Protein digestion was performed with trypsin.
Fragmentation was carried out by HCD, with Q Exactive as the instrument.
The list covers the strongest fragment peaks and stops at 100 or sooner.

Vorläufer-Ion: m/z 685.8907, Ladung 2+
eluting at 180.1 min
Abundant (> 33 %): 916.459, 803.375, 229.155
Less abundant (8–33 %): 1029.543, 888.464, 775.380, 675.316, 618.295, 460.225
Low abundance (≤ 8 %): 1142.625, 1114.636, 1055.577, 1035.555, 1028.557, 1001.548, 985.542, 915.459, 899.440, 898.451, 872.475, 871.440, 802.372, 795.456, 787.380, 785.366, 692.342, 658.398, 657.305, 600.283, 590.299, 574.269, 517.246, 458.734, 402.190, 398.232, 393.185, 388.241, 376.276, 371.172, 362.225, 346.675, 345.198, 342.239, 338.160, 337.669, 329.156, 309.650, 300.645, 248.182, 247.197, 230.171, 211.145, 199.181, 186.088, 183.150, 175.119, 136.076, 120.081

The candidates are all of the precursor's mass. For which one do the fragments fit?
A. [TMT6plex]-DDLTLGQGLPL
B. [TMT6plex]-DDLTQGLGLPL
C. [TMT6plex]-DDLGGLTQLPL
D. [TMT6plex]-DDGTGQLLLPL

Option D, [TMT6plex]-DDGTGQLLLPL. Compare the matched b and y ions: 6 for A, 6 for B, 6 for C and 11 for D.

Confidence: 0.99
Labelled peaks: 186.088 is internal-GQ; 211.145 is y2-H2O; 229.155 is y2; 230.171 is whole tag; 342.239 is y3; 345.198 is b1; 460.225 is b2; 517.246 is b3; 590.299 is a4; 600.283 is b4-H2O; 618.295 is b4; 657.305 is b5-H2O; 675.316 is b5; 775.380 is a6; 785.366 is b6-H2O; 803.375 is b6; 888.464 is a7; 898.451 is b7-H2O; 899.440 is b7-NH3; 916.459 is b7; 1001.548 is a8; 1029.543 is b8; 1114.636 is a9; 1142.625 is b9